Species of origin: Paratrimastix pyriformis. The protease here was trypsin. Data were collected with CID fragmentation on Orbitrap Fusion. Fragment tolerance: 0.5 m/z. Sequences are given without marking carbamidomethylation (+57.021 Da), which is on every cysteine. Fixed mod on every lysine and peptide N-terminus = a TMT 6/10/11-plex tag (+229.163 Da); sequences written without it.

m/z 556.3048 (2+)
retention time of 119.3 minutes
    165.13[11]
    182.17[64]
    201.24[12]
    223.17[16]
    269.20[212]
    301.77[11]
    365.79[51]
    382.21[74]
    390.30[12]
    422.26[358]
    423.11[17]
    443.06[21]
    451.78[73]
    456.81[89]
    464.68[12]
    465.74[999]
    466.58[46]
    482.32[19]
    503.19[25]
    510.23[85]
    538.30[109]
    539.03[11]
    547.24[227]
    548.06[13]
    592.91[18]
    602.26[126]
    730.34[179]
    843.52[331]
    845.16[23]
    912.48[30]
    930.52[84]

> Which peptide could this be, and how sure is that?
{"CLVQLSY": "99%"}

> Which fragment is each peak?
182.17: y_1 | 269.20: y_2 | 382.21: y_3 | 503.19: b_2 | 510.23: y_4 | 547.24: parent-18(2+) | 602.26: b_3 | 730.34: b_4 | 843.52: b_5 | 912.48: b_6-18 | 930.52: b_6